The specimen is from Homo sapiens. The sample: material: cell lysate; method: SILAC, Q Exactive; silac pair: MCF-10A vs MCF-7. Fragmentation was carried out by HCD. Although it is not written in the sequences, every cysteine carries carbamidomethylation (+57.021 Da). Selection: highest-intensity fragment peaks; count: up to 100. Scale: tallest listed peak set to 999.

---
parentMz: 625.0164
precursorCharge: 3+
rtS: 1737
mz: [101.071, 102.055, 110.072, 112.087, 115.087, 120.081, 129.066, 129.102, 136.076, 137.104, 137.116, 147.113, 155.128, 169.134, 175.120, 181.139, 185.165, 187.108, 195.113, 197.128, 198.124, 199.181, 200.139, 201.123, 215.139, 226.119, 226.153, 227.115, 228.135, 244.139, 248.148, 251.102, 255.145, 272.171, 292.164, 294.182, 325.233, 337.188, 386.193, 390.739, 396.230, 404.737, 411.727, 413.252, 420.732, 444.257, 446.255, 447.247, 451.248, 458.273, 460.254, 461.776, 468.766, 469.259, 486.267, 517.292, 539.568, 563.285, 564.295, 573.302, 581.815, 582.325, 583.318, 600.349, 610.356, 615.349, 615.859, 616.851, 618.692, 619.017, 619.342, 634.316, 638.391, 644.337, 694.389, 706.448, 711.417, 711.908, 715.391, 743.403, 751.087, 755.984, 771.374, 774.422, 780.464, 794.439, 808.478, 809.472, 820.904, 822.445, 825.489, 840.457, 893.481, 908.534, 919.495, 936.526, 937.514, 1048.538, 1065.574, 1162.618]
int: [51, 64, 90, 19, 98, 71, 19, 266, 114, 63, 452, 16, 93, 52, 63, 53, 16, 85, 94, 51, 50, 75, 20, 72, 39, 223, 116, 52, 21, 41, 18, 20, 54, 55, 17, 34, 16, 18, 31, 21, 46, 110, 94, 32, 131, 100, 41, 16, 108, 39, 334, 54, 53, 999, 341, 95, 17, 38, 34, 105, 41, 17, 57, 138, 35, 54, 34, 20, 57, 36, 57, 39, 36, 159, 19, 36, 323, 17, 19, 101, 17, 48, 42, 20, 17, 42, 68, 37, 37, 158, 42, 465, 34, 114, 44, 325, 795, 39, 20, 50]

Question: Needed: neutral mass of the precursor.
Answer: It is 1872.027 Da, since (m/z − 1.00728) × 3 gives that value.

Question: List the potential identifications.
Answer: SRLEPKPQPPVAEATPR
How sure: 0.99
Other contenders: none in contention

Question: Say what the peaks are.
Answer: 101.071 (immonium Q), 102.055 (immonium E), 112.087 (immonium R-17), 169.134 (internal PV-28), 175.120 (y1), 195.113 (internal PP), 197.128 (internal PV), 198.124 (internal PQ-28), 226.119 (internal PQ), 226.153 (internal PK), 227.115 (b2-17), 244.139 (b2), 255.145 (y2-17), 272.171 (y2), 292.164 (b5^2), 294.182 (internal PPV), 396.230 (b7-17^2), 404.737 (b7^2), 411.727 (y8-18^2), 420.732 (y8^2), 444.257 (y4), 458.273 (a4), 460.254 (b8-17^2), 468.766 (b8^2), 469.259 (y9^2), 486.267 (b4), 517.292 (b9^2), 573.302 (y5), 581.815 (y11^2), 583.318 (b5), 615.349 (b11^2), 619.017 (p-18^3), 619.342 (p-17^3), 644.337 (y6), 694.389 (y13^2), 711.417 (b6), 715.391 (b13^2), 743.403 (y7), 808.478 (b7), 822.445 (y8-18), 840.457 (y8), 908.534 (a8), 919.495 (b8-17), 936.526 (b8), 937.514 (y9), 1048.538 (y10-17), 1065.574 (y10), 1162.618 (y11)